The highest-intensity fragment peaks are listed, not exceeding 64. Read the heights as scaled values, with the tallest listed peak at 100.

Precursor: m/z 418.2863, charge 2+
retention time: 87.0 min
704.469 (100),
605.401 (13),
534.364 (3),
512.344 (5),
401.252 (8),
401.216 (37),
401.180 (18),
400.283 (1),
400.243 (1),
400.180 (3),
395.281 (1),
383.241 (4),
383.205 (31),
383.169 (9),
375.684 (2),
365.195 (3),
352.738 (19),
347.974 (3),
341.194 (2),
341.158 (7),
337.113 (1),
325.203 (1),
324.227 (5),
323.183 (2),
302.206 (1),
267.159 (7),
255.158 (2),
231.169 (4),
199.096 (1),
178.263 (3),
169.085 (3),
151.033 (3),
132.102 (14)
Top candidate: IPIPLAVI - 0.75 / IPLPLAVL - 0.20
I/L variants: identical fragment masses.
Assigned peaks, assuming the first: y(1) = 132.102, y(2) = 231.169, y(3) = 302.206, y(5) = 512.344, b(3) = 324.227, b(5) = 534.364, b(6) = 605.401, b(7) = 704.469

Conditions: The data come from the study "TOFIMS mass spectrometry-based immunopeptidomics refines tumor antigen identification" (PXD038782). Source organism: Homo sapiens. The study implements ion mobility timsTOF mass spectrometry for immunopeptidomics of HLA-presented peptides and compares it with orbitrap-based immunopeptidomics on benign and malignant primary samples of solid tissue and hematological origin. Benign tissue immunopeptidomes were used to build reference databases and to identify tumor antigens. Sample conditions: extract: HLA ligand immunoaffinity purification; method: Orbitrap Fusion Lumos DDA. Which protease was used? None; the peptides were measured undigested. Acquired with CID fragmentation.